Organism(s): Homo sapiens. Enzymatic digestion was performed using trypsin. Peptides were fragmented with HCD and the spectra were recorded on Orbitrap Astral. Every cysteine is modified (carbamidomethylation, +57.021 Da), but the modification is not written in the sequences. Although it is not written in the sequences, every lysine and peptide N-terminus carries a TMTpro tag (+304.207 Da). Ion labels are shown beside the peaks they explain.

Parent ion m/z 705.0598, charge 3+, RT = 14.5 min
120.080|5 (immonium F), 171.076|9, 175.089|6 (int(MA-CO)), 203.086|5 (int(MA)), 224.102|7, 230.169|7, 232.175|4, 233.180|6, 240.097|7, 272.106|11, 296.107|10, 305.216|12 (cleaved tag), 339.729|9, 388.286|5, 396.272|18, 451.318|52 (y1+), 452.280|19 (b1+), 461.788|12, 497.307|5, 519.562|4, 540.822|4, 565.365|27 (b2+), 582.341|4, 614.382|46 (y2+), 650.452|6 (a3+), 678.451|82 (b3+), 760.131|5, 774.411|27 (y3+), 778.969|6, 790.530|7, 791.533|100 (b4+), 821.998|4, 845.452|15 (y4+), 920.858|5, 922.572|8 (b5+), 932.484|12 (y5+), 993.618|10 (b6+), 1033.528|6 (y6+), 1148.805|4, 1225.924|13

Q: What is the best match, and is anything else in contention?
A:
* FLLLMASTSACYK (prob. 0.99)